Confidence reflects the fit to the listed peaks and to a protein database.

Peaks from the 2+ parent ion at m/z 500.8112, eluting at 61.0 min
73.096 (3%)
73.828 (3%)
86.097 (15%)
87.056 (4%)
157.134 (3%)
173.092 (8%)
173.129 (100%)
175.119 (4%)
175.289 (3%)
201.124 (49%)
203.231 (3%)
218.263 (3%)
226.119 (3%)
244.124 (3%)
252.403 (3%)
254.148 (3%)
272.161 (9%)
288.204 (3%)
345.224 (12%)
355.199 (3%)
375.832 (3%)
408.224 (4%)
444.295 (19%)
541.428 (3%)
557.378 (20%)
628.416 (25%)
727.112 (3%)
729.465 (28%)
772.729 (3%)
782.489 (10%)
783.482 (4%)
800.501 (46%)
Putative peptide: SLATALVGIR
Confidence: 99%
Modified residues: none
Calculated monoisotopic mass: 999.6077 Da
Error: +0.2 ppm
Intensity explained: 88%
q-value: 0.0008
Protein: Exoenzyme T (exoT, Q9I788)
Protein's organism: Pseudomonas aeruginosa
Order taken from the database: S1-L2
Ion assignments: y1 at 175.119, y2 at 288.204, y3 at 345.224, y4 at 444.295, y5 at 557.378, y6 at 628.416, y7 at 729.465, y8 at 800.501, b2 at 201.124, b3 at 272.161, y8-H2O at 782.489, y8-NH3 at 783.482, b3-H2O at 254.148, b4-H2O at 355.199, a2 at 173.129, internal AT at 173.092, L/I immonium at 86.097

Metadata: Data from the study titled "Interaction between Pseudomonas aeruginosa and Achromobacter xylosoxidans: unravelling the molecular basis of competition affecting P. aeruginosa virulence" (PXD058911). The study's record names Pseudomonas aeruginosa and Achromobacter xylosoxidans. The enzyme used for digestion was trypsin. Instrument: Q Exactive HF.